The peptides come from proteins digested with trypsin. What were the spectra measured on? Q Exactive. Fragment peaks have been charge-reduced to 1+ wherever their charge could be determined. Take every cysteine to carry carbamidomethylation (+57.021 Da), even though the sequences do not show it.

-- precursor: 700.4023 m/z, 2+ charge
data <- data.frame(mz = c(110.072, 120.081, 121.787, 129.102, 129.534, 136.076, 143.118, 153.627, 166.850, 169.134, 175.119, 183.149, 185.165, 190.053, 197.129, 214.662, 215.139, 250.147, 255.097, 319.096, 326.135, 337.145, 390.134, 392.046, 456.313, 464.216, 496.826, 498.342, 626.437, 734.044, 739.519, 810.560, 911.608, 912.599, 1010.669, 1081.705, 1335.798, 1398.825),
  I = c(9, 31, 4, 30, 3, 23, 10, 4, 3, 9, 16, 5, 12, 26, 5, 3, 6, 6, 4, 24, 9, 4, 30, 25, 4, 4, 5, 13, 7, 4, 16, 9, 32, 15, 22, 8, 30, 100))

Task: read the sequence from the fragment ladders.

Precursor: m/z 700.4023; charge: 2+; neutral mass: 1398.790 Da.

y-ion series, C-terminus onward, starting at 19.018 (water plus a proton):
y1 175.119: +156.101 = R
y(n) 498.342: +323.223 = a stretch that the mass alone does not identify
y(n) 626.437: +128.095 = K
y(n) 739.519: +113.082 = L/I
y(n) 810.560: +71.041 = A
y(n) 911.608: +101.048 = T
y(n) 1010.669: +99.061 = V
y(n) 1081.705: +71.036 = A
Subtracting the last y ion from MH+: 318.09 = a stretch that the mass alone does not identify

The b ions, taken from the N-terminus, build up from a proton (1.007):
b1 190.053: +189.046 = M(+15.99) with the terminal +42.01
b2 319.096: +129.043 = E
b3 390.134: +71.038 = A

Sequence with mass gaps: [Acetyl]-M[Oxidation]EAVTALK<323.223>R. I and L are not distinguished.

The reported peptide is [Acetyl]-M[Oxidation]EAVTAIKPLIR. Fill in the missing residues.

- PLI: calculated 323.221, observed 323.223
The whole peptide comes to 1398.790 Da, against 1398.790 measured.

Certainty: very strong
Ion assignments: 175.12 y1, 190.05 b1, 255.10 b2-CH4SO, 319.10 b2, 326.14 b3-CH4SO, 390.13 b3, 456.31 y8(2+), 496.83 y9-H2O(2+), 498.34 y4, 626.44 y5, 739.52 y6, 810.56 y7, 911.61 y8, 1010.67 y9, 1081.71 y10